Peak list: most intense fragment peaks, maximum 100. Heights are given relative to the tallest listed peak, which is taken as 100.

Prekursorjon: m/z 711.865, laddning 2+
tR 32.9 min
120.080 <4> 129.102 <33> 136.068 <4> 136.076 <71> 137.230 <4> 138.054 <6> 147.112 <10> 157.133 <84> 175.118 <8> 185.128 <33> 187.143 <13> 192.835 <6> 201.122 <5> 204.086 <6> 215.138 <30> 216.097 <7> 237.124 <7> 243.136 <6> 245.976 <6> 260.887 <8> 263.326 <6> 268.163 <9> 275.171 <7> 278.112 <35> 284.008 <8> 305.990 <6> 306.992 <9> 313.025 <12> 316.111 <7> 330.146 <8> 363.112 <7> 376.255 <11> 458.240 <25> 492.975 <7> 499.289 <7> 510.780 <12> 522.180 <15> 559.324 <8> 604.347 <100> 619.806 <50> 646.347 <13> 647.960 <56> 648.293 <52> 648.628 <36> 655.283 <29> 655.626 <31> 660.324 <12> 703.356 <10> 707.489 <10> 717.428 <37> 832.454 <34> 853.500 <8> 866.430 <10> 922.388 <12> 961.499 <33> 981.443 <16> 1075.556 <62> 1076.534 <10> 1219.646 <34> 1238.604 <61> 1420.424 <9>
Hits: {"AIYNEDIPMTKK": 0.99}
Molecular formula: C63H103N15O20S | Monoisotopic mass: 1421.7225 Da | Backbone bonds with an ion: 7 of 11 | From protein: Putative ankyrin repeat domain-containing protein 26-like protein (ANKRD26P1, Q6NSI1) | Residues: 156-167 | Taxon: Homo sapiens | Residues whose order the peaks leave open: A1-I2, Y3-N4, P8-M9, T10-K11
Annotation: y(1)-H2O 129.102, imm Y 136.076, y(1) 147.112, a(2) 157.133, b(2) 185.128, YN internal 278.112, PMT internal 330.146, y(3) 376.255, PMTK internal 458.240, YNED internal 522.180, y(5) 604.347, y(10)^2 619.806, parent-NH3^2 703.356, y(6) 717.428, y(7) 832.454, y(8) 961.499, y(10) 1238.604

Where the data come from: The origin of the sample is Homo sapiens. Method used for fragmentation: HCD.